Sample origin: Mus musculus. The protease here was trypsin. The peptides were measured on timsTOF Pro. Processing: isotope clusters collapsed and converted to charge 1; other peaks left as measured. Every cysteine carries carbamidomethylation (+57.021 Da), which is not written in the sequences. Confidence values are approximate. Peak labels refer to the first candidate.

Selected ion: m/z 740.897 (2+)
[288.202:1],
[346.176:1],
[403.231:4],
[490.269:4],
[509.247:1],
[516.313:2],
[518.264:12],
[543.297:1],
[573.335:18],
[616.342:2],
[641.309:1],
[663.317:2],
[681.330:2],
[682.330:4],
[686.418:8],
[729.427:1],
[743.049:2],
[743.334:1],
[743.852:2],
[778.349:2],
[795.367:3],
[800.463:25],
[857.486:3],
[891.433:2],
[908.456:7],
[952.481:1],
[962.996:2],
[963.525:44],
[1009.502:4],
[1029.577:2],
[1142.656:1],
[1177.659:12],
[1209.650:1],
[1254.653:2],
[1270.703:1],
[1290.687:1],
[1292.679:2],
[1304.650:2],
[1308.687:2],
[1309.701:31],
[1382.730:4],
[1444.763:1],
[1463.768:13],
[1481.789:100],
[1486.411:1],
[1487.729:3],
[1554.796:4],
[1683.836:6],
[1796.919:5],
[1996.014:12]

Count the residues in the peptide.
Residues: 12.

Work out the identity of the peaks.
{"288.20": "y2", "403.23": "y3", "490.27": "a4", "516.31": "y4", "518.26": "b4", "573.34": "y5", "663.32": "b5-H2O", "681.33": "b5", "686.42": "y6", "778.35": "b6-NH3", "795.37": "b6", "800.46": "y7", "891.43": "b7-NH3", "908.46": "b7", "963.53": "y8", "1177.66": "y9", "1290.69": "y10-H2O", "1308.69": "y10"}

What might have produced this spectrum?
TAMK(hib)YNLGLDLR
Match probability: 0.90
Could also be: -